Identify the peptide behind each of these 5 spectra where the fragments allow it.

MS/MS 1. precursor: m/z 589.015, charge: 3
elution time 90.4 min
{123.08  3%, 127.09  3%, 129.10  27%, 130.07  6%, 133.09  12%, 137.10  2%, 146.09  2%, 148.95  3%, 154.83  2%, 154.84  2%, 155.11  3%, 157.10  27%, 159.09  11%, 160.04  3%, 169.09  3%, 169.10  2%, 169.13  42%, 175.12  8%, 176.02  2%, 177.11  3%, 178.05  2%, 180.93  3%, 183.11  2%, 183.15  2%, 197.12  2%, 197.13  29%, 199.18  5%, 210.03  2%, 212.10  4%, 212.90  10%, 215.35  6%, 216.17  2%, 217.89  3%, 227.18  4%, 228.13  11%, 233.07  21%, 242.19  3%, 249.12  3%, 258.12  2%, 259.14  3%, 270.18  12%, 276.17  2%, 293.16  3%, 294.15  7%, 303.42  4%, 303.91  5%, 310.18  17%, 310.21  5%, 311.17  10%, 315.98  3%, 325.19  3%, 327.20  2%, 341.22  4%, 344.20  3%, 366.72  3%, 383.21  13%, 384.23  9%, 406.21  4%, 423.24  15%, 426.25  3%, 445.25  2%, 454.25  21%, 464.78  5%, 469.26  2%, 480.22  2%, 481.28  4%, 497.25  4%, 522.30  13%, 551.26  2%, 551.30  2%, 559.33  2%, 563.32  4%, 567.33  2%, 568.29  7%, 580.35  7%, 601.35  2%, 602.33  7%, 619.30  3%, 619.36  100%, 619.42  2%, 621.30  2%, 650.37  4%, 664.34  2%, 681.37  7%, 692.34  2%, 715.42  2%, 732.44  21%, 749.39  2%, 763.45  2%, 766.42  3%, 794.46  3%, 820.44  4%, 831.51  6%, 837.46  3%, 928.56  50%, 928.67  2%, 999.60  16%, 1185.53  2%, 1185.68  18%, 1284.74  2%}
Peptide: [Carbamyl]-LINPVWAPVLPVFTR, 80%; alternatively other, 20%
What each peak is: 129.10 [a1], 157.10 [b1], 159.09 [imm(W)], 169.10 [int. AP], 169.13 [int. PV-CO], 175.12 [y1], 197.13 [int. PV], 212.10 [int. NP], 228.13 [int. IN], 242.19 [a2], 249.12 [int. FT], 258.12 [int. WA], 259.14 [y2-NH3], 270.18 [b2], 276.17 [y2], 310.18 [y5^2], 310.21 [int. PVL], 311.17 [int. NPV], 325.19 [int. INP], 344.20 [int. PVF], 366.72 [y6^2], 383.21 [int. PVW], 384.23 [b3], 406.21 [y3-NH3], 423.24 [y3], 445.25 [int. PVFT], 454.25 [int. PVWA], 464.78 [y8^2], 481.28 [b4], 497.25 [int. NPVW], 522.30 [y4], 563.32 [b5-NH3], 580.35 [b5], 601.35 [y5-H2O], 602.33 [y5-NH3], 619.36 [y5], 650.37 [int. PVWAPV], 715.42 [y6-NH3], 732.44 [y6], 749.39 [b6-NH3], 766.42 [b6], 820.44 [b7-NH3], 831.51 [y7], 837.46 [b7], 928.56 [y8], 999.60 [y9], 1185.68 [y10], 1284.74 [y11]

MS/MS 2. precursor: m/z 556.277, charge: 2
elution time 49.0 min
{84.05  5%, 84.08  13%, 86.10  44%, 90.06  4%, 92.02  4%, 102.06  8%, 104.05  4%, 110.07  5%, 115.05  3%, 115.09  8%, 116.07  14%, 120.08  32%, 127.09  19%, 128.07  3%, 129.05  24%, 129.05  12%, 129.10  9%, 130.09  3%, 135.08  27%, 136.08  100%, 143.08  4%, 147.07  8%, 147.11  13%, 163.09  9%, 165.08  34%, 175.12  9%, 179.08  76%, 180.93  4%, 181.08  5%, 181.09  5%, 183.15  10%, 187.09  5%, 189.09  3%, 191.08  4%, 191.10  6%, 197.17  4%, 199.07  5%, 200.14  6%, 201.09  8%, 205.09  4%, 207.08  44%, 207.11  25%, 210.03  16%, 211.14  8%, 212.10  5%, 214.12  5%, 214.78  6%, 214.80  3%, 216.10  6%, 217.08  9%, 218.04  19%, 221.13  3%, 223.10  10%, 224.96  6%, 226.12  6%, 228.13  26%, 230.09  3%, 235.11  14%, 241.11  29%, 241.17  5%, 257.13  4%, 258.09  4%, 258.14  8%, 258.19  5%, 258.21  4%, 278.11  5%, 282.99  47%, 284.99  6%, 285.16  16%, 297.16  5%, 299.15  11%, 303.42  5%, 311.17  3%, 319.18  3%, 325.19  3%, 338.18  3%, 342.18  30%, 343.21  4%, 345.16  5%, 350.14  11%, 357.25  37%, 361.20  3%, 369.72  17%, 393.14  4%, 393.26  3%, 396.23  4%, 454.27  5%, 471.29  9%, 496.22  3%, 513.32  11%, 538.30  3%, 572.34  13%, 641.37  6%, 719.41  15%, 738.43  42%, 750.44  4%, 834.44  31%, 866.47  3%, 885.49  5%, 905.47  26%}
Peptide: [Carbamyl]-YADFTNPIK, 90%
Calculated mass: 1110.5346 Da
Intensity explained: 39%
Protein's organism: Candidatus Nitrospira
Order not shown by the fragments: P7-I8
What each peak is: 84.08 [imm(K-NH3)], 86.10 [imm(L/I)], 120.08 [imm(F)], 129.10 [y1-H2O], 130.09 [y1-NH3], 136.08 [imm(Y)], 147.11 [y1], 179.08 [a1], 207.08 [b1], 278.11 [b2], 325.19 [int. NPI], 357.25 [y3], 393.14 [b3], 454.27 [y4-NH3], 471.29 [y4], 572.34 [y5], 719.41 [y6], 834.44 [y7], 905.47 [y8]

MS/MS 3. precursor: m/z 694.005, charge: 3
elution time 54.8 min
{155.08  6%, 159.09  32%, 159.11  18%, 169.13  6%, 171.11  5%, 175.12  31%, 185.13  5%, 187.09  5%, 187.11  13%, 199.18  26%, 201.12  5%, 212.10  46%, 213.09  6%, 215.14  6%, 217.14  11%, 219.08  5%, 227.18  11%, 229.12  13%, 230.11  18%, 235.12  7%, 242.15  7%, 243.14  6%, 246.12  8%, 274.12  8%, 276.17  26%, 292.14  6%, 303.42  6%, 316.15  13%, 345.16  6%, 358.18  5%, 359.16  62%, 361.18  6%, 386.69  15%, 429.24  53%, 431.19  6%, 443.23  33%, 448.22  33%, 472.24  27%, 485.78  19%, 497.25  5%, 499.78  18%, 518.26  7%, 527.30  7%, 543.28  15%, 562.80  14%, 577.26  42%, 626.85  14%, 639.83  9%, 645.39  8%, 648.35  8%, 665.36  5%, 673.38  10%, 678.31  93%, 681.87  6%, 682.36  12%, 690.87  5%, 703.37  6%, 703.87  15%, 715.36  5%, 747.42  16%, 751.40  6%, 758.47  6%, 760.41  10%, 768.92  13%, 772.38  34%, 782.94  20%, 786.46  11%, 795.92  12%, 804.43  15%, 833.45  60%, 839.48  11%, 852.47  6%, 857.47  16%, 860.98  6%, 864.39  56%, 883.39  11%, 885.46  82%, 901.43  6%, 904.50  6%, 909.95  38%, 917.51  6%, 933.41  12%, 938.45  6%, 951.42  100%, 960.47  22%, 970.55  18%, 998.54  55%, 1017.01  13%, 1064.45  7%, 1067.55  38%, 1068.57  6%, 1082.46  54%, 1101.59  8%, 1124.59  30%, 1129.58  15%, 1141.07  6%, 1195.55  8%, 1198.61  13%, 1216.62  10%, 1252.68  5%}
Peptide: PDQRFAGLLMSWTESGER, 99%
Calculated mass: 2078.9844 Da
Intensity explained: 49%
Protein's organism: Candidatus Nitrospira
Order not shown by the fragments: P1-D2, Q3-R4, F5-A6, G16-E17
What each peak is: 159.09 [imm(W)], 171.11 [int. GL], 175.12 [y1], 199.18 [int. LL-CO], 213.09 [b2], 219.08 [int. MS], 227.18 [int. LL], 242.15 [int. AGL], 246.12 [int. SW-CO], 274.12 [int. SW], 358.18 [b6^2], 361.18 [y3], 386.69 [b7^2], 431.19 [y4-NH3], 443.23 [b8^2], 448.22 [y4], 497.25 [b4], 499.78 [b9^2], 577.26 [y5], 678.31 [y6], 715.36 [b6], 772.38 [b7], 857.47 [a8], 864.39 [y7], 885.46 [b8], 933.41 [y8-H2O], 951.42 [y8], 970.55 [a9], 998.54 [b9], 1064.45 [y9-H2O], 1082.46 [y9], 1101.59 [a10], 1129.58 [b10], 1195.55 [y10], 1198.61 [b11-H2O], 1216.62 [b11]

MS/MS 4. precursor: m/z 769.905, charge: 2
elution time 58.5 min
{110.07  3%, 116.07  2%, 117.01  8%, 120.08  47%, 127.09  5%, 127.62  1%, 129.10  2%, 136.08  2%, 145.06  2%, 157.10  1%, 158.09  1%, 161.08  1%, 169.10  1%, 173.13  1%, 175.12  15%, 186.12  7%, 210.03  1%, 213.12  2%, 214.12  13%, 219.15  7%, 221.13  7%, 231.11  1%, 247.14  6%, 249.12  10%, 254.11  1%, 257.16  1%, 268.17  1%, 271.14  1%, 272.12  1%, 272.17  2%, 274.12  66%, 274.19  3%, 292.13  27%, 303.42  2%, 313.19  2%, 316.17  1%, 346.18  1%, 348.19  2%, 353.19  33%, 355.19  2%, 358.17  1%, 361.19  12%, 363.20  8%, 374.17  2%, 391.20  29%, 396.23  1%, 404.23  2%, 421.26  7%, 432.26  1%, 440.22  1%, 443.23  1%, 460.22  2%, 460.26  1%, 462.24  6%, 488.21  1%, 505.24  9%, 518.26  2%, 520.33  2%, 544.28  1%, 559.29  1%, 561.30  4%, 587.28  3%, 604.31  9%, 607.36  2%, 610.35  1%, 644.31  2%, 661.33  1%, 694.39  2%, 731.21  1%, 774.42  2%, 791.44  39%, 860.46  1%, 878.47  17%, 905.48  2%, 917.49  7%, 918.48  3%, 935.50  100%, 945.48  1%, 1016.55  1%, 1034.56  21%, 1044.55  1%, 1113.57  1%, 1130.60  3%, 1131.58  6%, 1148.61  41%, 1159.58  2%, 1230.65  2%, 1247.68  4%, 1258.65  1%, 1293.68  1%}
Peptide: [Carbamyl]-TFVNVGSPSSVFVR, 85%; alternatively other, 15%
Calculated mass: 1537.7889 Da
Intensity explained: 82%
Protein's organism: Candidatus Nitrospira
Order not shown by the fragments: none
What each peak is: 120.08 [imm(F)], 129.10 [int. VG-CO], 145.06 [b1], 157.10 [int. VG], 158.09 [y1-NH3], 175.12 [y1], 186.12 [int. VN-CO], 214.12 [int. VN], 219.15 [int. FV-CO], 247.14 [int. FV], 254.11 [int. SPS-H2O], 257.16 [y2-NH3], 271.14 [int. NVG], 272.12 [int. SPS], 274.12 [b2-H2O], 274.19 [y2], 292.13 [b2], 313.19 [int. VNV], 358.17 [int. NVGS], 361.19 [int. FVN], 363.20 [a3], 391.20 [b3], 396.23 [y7^2], 404.23 [y3-NH3], 421.26 [y3], 460.26 [int. FVNV], 488.21 [b4-NH3], 505.24 [b4], 518.26 [int. PSSVF], 520.33 [y4], 587.28 [b5-NH3], 604.31 [b5], 607.36 [y5], 644.31 [b6-NH3], 661.33 [b6], 694.39 [y6], 774.42 [y7-NH3], 791.44 [y7], 860.46 [y8-H2O], 878.47 [y8], 917.49 [y9-H2O], 918.48 [y9-NH3], 935.50 [y9], 1016.55 [y10-H2O], 1034.56 [y10], 1130.60 [y11-H2O], 1131.58 [y11-NH3], 1148.61 [y11], 1230.65 [y12-NH3], 1247.68 [y12]

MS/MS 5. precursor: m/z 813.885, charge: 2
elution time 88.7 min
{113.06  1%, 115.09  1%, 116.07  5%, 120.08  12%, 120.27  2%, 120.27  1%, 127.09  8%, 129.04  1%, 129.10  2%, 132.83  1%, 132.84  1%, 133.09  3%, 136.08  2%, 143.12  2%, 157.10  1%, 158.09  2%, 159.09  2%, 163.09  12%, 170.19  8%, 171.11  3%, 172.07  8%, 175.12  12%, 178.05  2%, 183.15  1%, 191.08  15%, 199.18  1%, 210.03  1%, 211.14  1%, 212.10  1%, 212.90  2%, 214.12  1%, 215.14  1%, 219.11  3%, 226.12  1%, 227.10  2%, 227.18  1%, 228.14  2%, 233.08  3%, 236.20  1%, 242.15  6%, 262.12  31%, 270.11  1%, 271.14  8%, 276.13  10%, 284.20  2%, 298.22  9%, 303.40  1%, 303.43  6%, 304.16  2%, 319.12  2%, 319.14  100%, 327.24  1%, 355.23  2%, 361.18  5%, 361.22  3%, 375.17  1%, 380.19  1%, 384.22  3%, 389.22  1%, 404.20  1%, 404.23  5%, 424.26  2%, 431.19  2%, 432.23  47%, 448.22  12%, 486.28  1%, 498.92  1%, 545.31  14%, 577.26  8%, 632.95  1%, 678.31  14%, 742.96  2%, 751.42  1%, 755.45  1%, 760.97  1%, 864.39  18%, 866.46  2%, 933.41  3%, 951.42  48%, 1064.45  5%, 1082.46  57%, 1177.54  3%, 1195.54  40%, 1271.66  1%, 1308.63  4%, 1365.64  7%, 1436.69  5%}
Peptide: [Carbamyl]-FAGLLMSWTESGER, 90%
Calculated mass: 1625.7508 Da
Intensity explained: 79%
Protein's organism: Candidatus Nitrospira
Order not shown by the fragments: none
What each peak is: 120.08 [imm(F)], 143.12 [int. GL-CO], 158.09 [y1-NH3], 159.09 [imm(W)], 163.09 [a1], 171.11 [int. GL], 175.12 [y1], 191.08 [b1], 199.18 [int. LL-CO], 227.18 [int. LL], 242.15 [int. AGL], 262.12 [b2], 284.20 [int. GLL], 304.16 [y2], 319.14 [b3], 355.23 [int. AGLL], 361.18 [y3], 375.17 [int. SWT], 404.23 [a4], 431.19 [y4-NH3], 432.23 [b4], 448.22 [y4], 545.31 [b5], 577.26 [y5], 678.31 [y6], 864.39 [y7], 933.41 [y8-H2O], 951.42 [y8], 1064.45 [y9-H2O], 1082.46 [y9], 1177.54 [y10-H2O], 1195.54 [y10], 1308.63 [y11], 1365.64 [y12], 1436.69 [y13]

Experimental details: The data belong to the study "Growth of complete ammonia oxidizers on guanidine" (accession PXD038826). Sample species: Candidatus Nitrospira inopinata. Proteins were proteolysed with trypsin. Instrument: Q Exactive HF (fragmentation by HCD).